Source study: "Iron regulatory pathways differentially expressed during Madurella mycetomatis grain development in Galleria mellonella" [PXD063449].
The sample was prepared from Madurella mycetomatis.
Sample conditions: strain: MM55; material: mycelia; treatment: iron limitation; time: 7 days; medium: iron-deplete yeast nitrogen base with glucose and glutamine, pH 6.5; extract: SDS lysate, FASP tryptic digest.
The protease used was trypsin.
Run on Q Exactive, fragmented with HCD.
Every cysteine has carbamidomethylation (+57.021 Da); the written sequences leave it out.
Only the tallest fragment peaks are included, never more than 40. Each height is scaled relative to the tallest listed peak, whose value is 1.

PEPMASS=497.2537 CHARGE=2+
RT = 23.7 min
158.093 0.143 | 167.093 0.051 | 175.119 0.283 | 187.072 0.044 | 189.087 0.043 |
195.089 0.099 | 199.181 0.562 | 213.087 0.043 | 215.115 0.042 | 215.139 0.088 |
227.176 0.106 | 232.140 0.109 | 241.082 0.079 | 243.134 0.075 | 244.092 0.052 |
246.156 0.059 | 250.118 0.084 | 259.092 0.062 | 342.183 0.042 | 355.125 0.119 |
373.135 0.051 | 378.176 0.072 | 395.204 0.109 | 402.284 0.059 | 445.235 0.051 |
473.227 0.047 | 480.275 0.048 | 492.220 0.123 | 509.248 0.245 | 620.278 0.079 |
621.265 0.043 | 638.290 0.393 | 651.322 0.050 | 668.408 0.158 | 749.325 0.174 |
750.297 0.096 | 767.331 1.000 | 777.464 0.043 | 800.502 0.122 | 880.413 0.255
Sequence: LLEENYGR (99%)
PTMs: none
Molecular formula: C43H68N12O15
Error: +0.1 ppm
Matched intensity: 79%
Bond coverage: 7 of 7
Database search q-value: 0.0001
Taxon: Madurella mycetomatis
Precursor neutral mass: 992.493 Da
Assignments:
- 158.093: y1-NH3
- 175.119: y1
- 199.181: a2
- 215.115: y2-NH3
- 215.139: int. LE-CO
- 227.176: b2
- 232.140: y2
- 241.082: int. EE-H2O
- 243.134: int. LE
- 244.092: int. EN
- 259.092: int. EE
- 355.125: int. EEN-H2O
- 373.135: int. EEN
- 378.176: y3-NH3
- 395.204: y3
- 492.220: y4-NH3
- 509.248: y4
- 620.278: y5-H2O
- 621.265: y5-NH3
- 638.290: y5
- 749.325: y6-H2O
- 767.331: y6
- 880.413: y7